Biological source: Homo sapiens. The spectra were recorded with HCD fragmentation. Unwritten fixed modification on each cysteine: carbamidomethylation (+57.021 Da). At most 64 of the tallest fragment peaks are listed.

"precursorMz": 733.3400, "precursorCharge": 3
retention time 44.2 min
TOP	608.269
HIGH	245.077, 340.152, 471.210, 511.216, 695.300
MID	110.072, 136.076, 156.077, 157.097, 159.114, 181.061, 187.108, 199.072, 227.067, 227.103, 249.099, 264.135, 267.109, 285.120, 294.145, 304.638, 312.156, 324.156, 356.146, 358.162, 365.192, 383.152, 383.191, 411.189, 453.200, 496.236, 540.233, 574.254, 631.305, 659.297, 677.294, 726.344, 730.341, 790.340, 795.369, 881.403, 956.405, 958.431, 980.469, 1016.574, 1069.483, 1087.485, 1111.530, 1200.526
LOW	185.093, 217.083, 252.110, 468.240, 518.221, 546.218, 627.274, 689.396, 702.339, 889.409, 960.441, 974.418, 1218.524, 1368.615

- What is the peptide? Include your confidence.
  EDLAYMNHIMVSVSPPEEH
Match confidence: firm, 99%
Alternatives: nothing close

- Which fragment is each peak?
  110.072 immonium H; 136.076 immonium Y; 156.077 y1; 157.097 internal SP-CO; 159.114 internal VS-CO; 185.093 internal SP; 187.108 internal VS; 217.083 a2; 227.067 b2-H2O; 227.103 internal PE; 245.077 b2; 252.110 internal NH; 267.109 y2-H2O; 285.120 y2; 304.638 y5(2+); 324.156 internal PPE; 340.152 b3-H2O; 356.146 internal PEE; 358.162 b3; 365.192 internal NHI; 383.152 internal MNH; 411.189 b4-H2O; 453.200 internal PPEE; 496.236 internal MNHI; 511.216 y4; 546.218 internal YMNH; 574.254 b5-H2O; 608.269 y5; 659.297 b11(2+); 677.294 y6-H2O; 695.300 y6; 881.403 y8; 980.469 y9; 1069.483 b9-H2O; 1087.485 b9; 1200.526 b10-H2O; 1218.524 b10

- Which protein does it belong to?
  Transcription factor ETV6 (ETV6, P41212), residues 310 to 328.